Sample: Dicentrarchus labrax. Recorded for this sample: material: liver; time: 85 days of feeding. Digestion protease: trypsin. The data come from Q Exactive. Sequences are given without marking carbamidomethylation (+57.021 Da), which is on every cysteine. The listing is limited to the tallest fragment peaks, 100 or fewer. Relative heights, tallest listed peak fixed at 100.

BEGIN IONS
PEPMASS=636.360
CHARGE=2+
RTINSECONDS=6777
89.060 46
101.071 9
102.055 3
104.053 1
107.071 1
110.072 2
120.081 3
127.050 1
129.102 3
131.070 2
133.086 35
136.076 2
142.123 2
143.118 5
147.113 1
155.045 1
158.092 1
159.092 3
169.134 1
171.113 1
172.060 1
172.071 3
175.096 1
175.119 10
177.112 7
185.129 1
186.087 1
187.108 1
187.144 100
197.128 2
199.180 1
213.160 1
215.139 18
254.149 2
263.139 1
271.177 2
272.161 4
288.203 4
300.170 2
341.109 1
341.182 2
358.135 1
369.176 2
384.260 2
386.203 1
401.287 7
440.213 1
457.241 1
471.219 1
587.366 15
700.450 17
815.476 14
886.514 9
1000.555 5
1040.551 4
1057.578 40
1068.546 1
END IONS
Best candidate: TLGNADIWLIR
Confidence: high
Alternatives: -
Mods: none | Formula: C58H94N16O16 | Calculated mass: 1270.7034 Da | Bonds covered: 9 of 10 | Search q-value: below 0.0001 | From protein: UDP-glucuronosyltransferase (A0A8C4IFW2) | Location: 249-259
Peaks accounted for:
- 143.118: internal LG-CO
- 158.092: y1-NH3+
- 159.092: imm W
- 171.113: internal LG
- 172.071: internal GN
- 175.119: y1+
- 186.087: internal NA
- 187.144: a2+
- 197.128: b2-H2O+
- 215.139: b2+
- 254.149: b3-H2O+
- 271.177: y2-NH3+
- 272.161: b3+
- 288.203: y2+
- 300.170: internal IW
- 358.135: internal GNAD
- 369.176: b4-NH3+
- 384.260: y3-NH3+
- 386.203: b4+
- 401.287: y3+
- 440.213: b5-NH3+
- 457.241: b5+
- 587.366: y4+
- 700.450: y5+
- 815.476: y6+
- 886.514: y7+
- 1000.555: y8+
- 1040.551: y9-NH3+
- 1057.578: y9+